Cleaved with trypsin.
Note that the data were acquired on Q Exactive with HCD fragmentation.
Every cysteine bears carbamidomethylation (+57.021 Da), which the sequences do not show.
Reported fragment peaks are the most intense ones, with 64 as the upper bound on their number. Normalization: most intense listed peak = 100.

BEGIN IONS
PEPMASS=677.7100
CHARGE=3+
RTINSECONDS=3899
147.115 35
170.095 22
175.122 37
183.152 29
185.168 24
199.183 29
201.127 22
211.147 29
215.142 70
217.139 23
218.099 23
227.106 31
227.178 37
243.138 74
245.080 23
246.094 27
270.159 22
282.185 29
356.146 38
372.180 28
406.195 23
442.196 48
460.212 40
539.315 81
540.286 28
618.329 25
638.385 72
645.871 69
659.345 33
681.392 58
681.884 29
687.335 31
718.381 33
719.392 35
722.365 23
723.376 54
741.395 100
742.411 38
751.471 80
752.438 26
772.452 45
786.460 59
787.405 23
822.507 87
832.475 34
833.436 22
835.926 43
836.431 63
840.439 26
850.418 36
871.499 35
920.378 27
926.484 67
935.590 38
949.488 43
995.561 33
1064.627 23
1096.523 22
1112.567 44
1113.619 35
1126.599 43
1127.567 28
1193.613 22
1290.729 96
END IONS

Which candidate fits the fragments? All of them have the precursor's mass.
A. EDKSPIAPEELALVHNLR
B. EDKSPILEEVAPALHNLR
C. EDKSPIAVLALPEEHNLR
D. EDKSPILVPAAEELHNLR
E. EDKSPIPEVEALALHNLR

Answer: A
The b and y ion matches total 15 for A, 7 for B, 10 for C, 7 for D and 7 for E.

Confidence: 99%
Peak assignments:
y1 175.122
b2 245.080
y4(2+) 270.159
int(PIA) 282.185
b3-17 356.146
int(EEL) 372.180
b4-18 442.196
b4 460.212
y4 539.315
y5 638.385
y11(2+) 645.871
y12(2+) 681.392
b7-18 723.376
b7 741.395
y6 751.471
y14(2+) 786.460
y7 822.507
y8 935.590
b9-18 949.488
y9 1064.627
b10 1096.523
y11 1290.729